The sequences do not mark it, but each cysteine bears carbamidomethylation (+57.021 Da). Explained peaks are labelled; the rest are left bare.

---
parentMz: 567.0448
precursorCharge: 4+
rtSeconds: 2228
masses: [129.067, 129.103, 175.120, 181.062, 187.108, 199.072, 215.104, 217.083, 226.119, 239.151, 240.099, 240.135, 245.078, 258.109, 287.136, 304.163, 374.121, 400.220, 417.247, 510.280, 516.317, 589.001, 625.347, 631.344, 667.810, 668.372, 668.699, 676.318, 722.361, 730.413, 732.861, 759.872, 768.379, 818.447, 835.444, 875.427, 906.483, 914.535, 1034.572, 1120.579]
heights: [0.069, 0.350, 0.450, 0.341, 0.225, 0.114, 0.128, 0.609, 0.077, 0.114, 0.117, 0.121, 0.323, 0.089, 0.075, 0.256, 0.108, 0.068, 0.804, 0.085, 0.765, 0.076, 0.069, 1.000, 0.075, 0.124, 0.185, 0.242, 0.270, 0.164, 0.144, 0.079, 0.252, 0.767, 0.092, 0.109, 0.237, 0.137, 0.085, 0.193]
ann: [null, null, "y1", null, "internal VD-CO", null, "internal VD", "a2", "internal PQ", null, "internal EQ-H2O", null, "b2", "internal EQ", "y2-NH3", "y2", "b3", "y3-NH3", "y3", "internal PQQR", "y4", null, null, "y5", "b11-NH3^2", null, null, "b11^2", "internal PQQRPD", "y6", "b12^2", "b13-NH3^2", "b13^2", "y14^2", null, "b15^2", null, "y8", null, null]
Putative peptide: DEEQKPQQRPDLAVDVLER
Chance of being right: 99%
Molecular formula: C95H157N29O35
Calculated monoisotopic mass: 2264.1397 Da
Precursor error: +4.6 ppm
Intensity explained: 77%
Backbone bonds with an ion: 11 of 18
Source protein: Leukocyte-associated immunoglobulin-like receptor 1 (LAIR1, Q6GTX8)
Residues: 201-219
Taxon: Homo sapiens
Precursor neutral mass: 2264.150 Da

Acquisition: The material is from Homo sapiens. For digestion, trypsin was used. Fragmentation mode: HCD.